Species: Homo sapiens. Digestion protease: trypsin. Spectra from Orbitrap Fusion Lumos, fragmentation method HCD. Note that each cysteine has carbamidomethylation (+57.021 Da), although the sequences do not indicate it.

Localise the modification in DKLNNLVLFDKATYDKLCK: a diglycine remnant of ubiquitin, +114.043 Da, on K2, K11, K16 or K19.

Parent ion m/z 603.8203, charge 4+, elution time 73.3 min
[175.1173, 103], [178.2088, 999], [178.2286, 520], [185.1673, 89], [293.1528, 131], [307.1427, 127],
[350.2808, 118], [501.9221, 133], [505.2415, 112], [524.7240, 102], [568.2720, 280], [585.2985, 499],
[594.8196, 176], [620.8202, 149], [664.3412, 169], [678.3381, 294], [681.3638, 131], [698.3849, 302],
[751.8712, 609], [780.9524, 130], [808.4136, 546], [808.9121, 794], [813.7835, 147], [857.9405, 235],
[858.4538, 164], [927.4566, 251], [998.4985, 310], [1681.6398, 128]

For y_7 at 927.4566 and y_8 at 998.4985, K11 gives a match and placement on K16 gives none. Take y_2 at 307.1427, y_7 at 927.4566 and y_8 at 998.4985: this evidence fits K11 and not K19. The ions y_10++ at 678.3381, b_6 at 698.3849 and y_11++ at 751.8712 fit K11 and not K2. So it is K11: DKLNNLVLFDK[+114.0429]ATYDKLCK.

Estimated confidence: very high
Fragment ions: 307.1427 y_2, 927.4566 y_7, 998.4985 y_8, 620.8202 y_9++, 678.3381 y_10++, 751.8712 y_11++, 808.4136 y_12++, 857.9405 y_13++, 585.2985 b_5, 293.1528 b_5++, 698.3849 b_6, 568.2720 b_5-NH3, 681.3638 b_6-NH3, 505.2415 int(FDK[+114.0429]), 808.9121 y_12++ M+1